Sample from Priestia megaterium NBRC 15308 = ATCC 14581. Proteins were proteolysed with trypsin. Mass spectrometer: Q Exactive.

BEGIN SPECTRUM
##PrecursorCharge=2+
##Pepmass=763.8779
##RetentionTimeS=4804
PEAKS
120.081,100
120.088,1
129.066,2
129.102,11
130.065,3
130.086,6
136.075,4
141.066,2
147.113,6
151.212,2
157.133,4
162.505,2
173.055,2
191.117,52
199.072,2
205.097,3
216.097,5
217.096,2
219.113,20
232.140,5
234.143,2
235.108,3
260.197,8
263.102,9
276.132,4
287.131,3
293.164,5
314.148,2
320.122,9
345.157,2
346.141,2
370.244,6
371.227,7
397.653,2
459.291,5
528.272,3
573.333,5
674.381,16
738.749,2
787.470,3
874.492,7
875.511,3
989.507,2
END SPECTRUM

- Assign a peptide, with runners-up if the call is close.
  AFGDFDSITNAQLK [near certain]

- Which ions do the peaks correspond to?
  immonium F = 120.081; y1-H2O = 129.102; y1-NH3 = 130.086; y1 = 147.113; internal-GD = 173.055; a2 = 191.117; internal-FG = 205.097; internal-TN = 216.097; b2 = 219.113; internal-DF-CO = 235.108; y2 = 260.197; internal-DF = 263.102; b3 = 276.132; internal-FGD = 320.122; y3-H2O = 370.244; y3-NH3 = 371.227; y4 = 459.291; y5 = 573.333; y6 = 674.381; y7 = 787.470; y8 = 874.492; y9 = 989.507

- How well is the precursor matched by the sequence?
  Calculated m/z 763.8779 implies an error of 0.0 ppm.

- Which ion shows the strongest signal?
  Identity of m/z 120.081: immonium F - the immonium ion of phenylalanine.

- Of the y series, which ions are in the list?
  y1, y2, y4, y5, y6, y7, y8 and y9.

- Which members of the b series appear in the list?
  b2 and b3.